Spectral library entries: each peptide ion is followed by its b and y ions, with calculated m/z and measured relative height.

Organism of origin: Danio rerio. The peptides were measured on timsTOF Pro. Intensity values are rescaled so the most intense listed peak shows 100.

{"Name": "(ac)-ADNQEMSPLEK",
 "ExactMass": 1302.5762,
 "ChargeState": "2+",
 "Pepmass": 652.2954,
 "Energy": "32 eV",
 "mzs": [229.0819, 276.1554, 343.1248, 389.2395, 471.1834, 486.2922, 573.3243, 600.2260, 704.3647, 731.2665, 833.4073, 961.4659, 1075.5088],
 "intensities": [62, 29, 40, 56, 48, 100, 67, 12, 84, 11, 34, 43, 52],
 "ion": ["b(2)+", "y(2)+", "b(3)+", "y(3)+", "b(4)+", "y(4)+", "y(5)+", "b(5)+", "y(6)+", "b(6)+", "y(7)+", "y(8)+", "y(9)+"]}

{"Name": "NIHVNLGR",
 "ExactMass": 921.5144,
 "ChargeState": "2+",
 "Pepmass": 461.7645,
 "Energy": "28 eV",
 "mzs": [232.1404, 345.2245, 365.1932, 459.2674, 464.2616, 558.3358, 578.3045, 691.3886, 695.3947, 748.4100],
 "intensities": [23, 32, 27, 52, 19, 100, 11, 28, 95, 10],
 "ion": ["y(2)+", "y(3)+", "b(3)+", "y(4)+", "b(4)+", "y(5)+", "b(5)+", "b(6)+", "y(6)+", "b(7)+"]}

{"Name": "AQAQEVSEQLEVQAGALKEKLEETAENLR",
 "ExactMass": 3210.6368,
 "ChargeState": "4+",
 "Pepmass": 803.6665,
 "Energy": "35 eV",
 "mzs": [528.2413, 602.3256, 627.3097, 703.3734, 786.9332, 961.4585, 971.4429],
 "intensities": [51, 23, 58, 56, 100, 63, 51],
 "ion": ["b(5)+", "y(5)+", "b(6)+", "y(6)+", "y(13)++", "y(8)+", "b(9)+"]}